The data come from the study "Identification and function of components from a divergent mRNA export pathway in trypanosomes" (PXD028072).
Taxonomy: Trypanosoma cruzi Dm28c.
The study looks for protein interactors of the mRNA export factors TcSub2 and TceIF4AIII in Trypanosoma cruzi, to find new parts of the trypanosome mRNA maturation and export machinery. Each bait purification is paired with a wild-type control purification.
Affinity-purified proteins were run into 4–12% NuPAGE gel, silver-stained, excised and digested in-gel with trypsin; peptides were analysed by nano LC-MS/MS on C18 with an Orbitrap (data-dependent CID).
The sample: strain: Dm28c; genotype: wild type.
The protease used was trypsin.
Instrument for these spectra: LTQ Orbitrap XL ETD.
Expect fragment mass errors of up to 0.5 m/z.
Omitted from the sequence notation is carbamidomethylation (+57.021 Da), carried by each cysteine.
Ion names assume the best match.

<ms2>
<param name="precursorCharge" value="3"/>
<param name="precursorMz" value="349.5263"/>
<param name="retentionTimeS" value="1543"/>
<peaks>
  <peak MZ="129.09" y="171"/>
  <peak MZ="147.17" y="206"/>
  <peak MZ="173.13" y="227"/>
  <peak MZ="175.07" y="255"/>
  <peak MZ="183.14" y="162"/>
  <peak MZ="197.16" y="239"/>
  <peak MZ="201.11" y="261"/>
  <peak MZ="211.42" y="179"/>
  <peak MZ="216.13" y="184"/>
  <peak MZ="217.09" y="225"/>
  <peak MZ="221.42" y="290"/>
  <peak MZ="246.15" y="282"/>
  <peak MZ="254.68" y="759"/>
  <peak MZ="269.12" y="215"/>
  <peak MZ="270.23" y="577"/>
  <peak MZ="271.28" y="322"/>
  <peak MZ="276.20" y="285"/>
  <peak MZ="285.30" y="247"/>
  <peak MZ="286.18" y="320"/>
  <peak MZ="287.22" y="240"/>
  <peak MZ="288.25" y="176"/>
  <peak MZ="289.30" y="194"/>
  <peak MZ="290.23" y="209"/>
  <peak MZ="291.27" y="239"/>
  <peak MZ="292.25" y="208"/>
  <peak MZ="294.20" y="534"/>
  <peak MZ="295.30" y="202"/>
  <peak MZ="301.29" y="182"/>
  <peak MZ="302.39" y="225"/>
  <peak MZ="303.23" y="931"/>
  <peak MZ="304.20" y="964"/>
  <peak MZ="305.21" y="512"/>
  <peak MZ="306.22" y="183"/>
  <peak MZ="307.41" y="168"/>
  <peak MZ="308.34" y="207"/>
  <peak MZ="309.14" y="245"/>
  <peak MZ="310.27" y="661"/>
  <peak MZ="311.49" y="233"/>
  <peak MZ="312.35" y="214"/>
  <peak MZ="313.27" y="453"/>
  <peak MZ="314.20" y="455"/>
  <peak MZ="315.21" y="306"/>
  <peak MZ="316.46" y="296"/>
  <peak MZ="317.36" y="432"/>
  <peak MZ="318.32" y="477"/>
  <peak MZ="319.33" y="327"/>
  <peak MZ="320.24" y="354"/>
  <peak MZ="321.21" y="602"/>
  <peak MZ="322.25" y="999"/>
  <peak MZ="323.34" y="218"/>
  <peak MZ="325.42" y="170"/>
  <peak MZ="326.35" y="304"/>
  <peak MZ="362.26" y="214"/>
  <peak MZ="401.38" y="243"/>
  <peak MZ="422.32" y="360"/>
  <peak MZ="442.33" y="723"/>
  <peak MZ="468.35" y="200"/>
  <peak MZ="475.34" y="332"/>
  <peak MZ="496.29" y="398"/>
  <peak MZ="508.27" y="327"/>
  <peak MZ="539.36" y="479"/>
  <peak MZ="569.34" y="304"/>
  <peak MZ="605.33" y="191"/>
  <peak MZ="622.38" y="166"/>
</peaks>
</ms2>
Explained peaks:
175.07,y1
197.16,b3^2
246.15,y2
254.68,b4^2
270.23,y5^2
303.23,b5^2
401.38,b7^2
442.33,y4 or y8^2
508.27,b4
539.36,y5
605.33,b5
Possible peptides:
1. YKTDPPVAR, high
Modified residues: none
Monoisotopic mass: 1045.5556 Da
Matched intensity: 23%
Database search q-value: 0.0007